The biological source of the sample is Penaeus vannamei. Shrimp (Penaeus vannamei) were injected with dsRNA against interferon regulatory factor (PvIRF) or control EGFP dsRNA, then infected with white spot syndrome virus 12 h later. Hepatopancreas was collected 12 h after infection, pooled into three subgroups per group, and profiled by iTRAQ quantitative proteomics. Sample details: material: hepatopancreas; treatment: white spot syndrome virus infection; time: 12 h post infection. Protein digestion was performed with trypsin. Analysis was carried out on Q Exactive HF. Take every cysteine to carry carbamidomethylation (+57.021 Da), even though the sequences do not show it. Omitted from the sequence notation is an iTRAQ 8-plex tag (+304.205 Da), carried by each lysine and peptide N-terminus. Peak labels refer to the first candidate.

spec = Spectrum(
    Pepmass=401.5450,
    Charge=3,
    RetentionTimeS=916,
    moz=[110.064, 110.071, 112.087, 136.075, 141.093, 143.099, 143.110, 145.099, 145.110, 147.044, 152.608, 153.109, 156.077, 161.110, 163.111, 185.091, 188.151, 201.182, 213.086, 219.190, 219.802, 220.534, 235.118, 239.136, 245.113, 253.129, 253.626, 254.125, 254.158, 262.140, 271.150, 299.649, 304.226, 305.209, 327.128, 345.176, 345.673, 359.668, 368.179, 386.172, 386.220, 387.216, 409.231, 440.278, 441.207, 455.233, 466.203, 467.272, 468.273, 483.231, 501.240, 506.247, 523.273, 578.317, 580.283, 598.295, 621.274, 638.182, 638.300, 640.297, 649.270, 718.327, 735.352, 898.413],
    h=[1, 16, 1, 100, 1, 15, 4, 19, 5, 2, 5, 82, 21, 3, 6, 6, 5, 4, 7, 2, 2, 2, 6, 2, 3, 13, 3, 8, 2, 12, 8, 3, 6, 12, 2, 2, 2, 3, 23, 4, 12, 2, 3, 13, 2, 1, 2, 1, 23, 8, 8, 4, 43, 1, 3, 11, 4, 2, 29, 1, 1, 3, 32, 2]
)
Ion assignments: 110.07 immonium H, 112.09 immonium R-NH3, 136.08 immonium Y, 156.08 y1, 185.09 internal PD-CO, 213.09 internal PD, 235.12 y2-H2O, 253.13 y2, 253.63 y4-NH3++, 254.16 internal RP, 262.14 y4++, 271.15 internal NR, 327.13 internal PDN, 359.67 y6-NH3++, 368.18 y6++, 409.23 y3, 440.28 a1, 468.27 b1, 483.23 internal PDNR, 506.25 y4-NH3, 523.27 y4, 580.28 internal PDNRP, 621.27 y5-NH3, 638.30 y5, 718.33 y6-NH3, 735.35 y6
Proposed peptide: YPDNRPH
How sure: confident
Modifications: only the fixed ones
Mass error: -1.2 ppm
Matched intensity: 61%
Bonds covered: 6 of 6
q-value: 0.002
Specificity: one end was not made by the enzyme